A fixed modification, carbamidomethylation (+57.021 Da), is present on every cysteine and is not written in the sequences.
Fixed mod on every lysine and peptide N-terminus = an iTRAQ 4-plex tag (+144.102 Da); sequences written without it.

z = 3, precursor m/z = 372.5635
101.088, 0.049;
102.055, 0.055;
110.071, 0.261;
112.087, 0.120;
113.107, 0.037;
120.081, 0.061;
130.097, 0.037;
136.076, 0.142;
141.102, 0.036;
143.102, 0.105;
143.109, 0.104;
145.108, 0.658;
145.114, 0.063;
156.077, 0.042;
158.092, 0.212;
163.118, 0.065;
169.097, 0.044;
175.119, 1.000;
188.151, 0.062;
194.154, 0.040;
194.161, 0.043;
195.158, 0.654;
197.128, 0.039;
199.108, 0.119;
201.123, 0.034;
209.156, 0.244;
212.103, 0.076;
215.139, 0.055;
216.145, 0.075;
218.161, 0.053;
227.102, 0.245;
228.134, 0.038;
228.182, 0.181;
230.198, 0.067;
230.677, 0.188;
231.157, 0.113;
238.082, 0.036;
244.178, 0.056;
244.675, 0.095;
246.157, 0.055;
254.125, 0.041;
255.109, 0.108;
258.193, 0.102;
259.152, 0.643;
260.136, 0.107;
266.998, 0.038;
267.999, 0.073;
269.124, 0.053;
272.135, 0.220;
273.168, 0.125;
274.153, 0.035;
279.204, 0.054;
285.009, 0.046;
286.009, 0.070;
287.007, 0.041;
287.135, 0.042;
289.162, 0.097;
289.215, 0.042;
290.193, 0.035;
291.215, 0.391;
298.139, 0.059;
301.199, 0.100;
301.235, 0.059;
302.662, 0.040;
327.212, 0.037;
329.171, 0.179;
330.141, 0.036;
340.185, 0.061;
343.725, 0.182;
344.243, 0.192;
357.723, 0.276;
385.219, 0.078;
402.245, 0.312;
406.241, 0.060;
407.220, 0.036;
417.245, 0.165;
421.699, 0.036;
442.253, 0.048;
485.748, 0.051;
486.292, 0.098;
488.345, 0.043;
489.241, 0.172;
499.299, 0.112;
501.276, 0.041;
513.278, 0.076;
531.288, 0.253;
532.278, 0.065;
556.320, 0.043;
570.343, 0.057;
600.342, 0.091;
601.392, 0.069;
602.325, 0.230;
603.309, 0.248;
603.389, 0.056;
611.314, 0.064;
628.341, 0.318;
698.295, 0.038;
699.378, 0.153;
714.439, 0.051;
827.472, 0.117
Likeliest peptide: KAPEINR - 0.99
Precursor error: -1.4 ppm; Explained intensity: 36%; Cleavages seen: 6 of 6; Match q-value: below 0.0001; Protein's organism: Mus musculus; Order not fixed by the main ion series: none
Interpreted peaks: 102.055 -> E immonium; 112.087 -> R-NH3 immonium; 145.108 -> tag ion; 158.092 -> y1-NH3+; 175.119 -> y1+; 209.156 -> b1++; 244.675 -> b2++; 272.135 -> y2-NH3+; 289.162 -> y2+; 298.139 -> int. APE; 340.185 -> int. PEI; 357.723 -> b4++; 385.219 -> y3-NH3+; 402.245 -> y3+; 488.345 -> b2+; 513.278 -> y4-H2O+; 531.288 -> y4+; 611.314 -> y5-NH3+; 628.341 -> y5+; 699.378 -> y6+; 714.439 -> b4+

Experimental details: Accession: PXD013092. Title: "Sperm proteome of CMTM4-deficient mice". The sample was sourced from Mus musculus. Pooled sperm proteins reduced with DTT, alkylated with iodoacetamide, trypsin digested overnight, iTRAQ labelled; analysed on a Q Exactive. Conditions of this sample: material: sperm; itraq mix: Cmtm4 knockout and wild type. Proteins were subjected to digestion with trypsin. The experiment used Q Exactive as its mass spectrometer.